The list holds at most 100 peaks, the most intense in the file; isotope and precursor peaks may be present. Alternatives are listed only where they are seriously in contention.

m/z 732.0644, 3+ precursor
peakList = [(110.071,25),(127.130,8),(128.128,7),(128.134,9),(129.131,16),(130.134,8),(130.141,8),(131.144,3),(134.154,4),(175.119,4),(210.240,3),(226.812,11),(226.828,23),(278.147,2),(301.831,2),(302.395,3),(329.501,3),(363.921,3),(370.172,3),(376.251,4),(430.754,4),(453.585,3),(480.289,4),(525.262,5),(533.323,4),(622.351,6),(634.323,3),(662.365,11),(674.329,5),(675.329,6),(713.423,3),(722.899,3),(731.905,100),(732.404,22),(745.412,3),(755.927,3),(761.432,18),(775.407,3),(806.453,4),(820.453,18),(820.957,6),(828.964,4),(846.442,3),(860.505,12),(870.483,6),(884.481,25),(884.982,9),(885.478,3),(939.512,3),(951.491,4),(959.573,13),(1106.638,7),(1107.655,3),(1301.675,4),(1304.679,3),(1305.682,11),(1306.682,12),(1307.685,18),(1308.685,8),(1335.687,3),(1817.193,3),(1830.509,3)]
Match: (+304.21)-IDEVVVFHPLGEQHIAS
Conf.: very high
Mass error: -1.9 ppm; Share of listed intensity explained: 43%; Backbone bonds with an ion: 10 of 16; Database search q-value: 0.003; Residues the ladder does not order: I1-D2, P9-G11, H14-S17
Labelled peaks: imm. H at 110.071, reporter at 127.130, reporter at 128.128, reporter at 128.134, reporter at 129.131, reporter at 130.134, reporter at 130.141, reporter at 131.144, reporter at 134.154, y5²⁺ at 278.147, int. PLGEQ at 525.262, b2 at 533.323, b8²⁺ at 622.351, b3 at 662.365, b11²⁺ at 755.927, b4 at 761.432, b12²⁺ at 820.453, b12²⁺ M+1 at 820.957, b5 at 860.505, b13²⁺ at 884.481, b13²⁺ M+1 at 884.982, b13²⁺ M+2 at 885.478, y9 at 951.491, b6 at 959.573, b7 at 1106.638

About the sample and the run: The proteins underwent trypsin digestion. Measured on Orbitrap Fusion Lumos.